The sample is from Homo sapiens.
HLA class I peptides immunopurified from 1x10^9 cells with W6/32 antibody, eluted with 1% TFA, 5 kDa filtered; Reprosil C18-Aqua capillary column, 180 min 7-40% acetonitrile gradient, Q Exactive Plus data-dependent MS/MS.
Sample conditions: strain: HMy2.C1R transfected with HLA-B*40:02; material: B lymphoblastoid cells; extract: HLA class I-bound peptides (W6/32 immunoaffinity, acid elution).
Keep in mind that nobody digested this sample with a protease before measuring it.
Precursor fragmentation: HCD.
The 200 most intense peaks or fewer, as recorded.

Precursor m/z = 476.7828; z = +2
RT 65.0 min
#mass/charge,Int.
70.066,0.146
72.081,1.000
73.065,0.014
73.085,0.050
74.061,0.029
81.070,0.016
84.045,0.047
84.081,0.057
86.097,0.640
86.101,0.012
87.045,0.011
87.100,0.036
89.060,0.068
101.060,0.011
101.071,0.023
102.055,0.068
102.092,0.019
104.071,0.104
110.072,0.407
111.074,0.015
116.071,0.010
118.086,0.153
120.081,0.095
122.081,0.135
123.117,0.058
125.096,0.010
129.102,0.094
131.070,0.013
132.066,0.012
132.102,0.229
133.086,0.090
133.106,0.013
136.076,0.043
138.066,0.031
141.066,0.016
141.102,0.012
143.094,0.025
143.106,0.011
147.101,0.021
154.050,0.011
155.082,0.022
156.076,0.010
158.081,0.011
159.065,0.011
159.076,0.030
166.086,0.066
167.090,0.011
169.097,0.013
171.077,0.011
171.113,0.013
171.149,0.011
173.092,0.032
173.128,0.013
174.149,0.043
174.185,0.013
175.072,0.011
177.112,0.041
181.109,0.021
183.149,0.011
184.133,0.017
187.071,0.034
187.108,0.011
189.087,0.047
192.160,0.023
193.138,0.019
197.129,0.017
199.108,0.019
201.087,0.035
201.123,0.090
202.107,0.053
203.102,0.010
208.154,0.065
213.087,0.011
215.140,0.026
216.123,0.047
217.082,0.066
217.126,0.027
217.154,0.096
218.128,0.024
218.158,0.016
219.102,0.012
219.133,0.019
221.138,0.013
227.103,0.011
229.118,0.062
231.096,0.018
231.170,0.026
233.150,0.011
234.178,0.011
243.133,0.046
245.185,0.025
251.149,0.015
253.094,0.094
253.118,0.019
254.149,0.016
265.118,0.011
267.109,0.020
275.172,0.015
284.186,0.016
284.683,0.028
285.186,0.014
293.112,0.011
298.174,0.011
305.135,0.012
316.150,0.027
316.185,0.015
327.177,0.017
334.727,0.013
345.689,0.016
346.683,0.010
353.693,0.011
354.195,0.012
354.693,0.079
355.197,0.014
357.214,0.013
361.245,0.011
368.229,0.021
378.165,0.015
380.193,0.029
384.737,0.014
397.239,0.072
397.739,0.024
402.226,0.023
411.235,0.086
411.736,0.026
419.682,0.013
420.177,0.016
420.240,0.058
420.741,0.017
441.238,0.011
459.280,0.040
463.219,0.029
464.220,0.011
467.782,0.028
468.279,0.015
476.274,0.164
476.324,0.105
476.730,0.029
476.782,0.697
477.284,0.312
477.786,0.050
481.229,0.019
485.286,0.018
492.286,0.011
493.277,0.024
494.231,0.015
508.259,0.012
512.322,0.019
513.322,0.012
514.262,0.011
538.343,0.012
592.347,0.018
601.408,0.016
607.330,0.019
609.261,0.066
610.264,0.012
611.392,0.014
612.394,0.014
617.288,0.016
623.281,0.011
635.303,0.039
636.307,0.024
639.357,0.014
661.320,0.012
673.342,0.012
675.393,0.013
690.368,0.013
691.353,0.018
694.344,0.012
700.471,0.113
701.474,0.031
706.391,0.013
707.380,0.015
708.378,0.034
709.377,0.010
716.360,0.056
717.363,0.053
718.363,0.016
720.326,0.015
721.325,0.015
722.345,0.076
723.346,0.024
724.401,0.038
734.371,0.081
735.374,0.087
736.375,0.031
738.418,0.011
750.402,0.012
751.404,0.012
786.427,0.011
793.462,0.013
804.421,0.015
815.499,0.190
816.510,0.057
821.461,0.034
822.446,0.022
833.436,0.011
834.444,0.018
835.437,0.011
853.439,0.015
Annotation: y1 132.102 | y2 245.185 | y5 601.408 | y6 700.471 | y7 815.499 | b2 253.094 | b4 508.259 | b6 708.378 | b6²⁺ 354.693 | b7 821.461 | b7²⁺ 411.235 | b6-H2O 690.368 | b6-NH3 691.353 | b6-H2O²⁺ 345.689 | b7-H2O²⁺ 402.226 | p²⁺ 476.782 | internal LS-CO 173.128 | internal LS 201.123 | V immonium 72.081 | L/I immonium 86.097 | H immonium 110.072 | V immonium iso1 73.085 | L/I immonium iso1 87.100 | H immonium iso1 111.074 | y1 iso1 133.106 | b6²⁺ iso1 355.197 | b7²⁺ iso1 411.736 | p²⁺ iso1 477.284 | p²⁺ iso2 477.786 | y6 iso1 701.474 | b6 iso1 709.377 | y7 iso1 816.510
Best match: HDVRLSLL (probable)
Mods: none; Calculated monoisotopic mass: 951.5502 Da; Mass error: +0.9 ppm; Matched intensity: 48%; Bond coverage: 6 of 7; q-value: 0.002; From protein: E3 ubiquitin-protein ligase UBR3 (UBR3, Q6ZT12); Protein positions: 1293-1300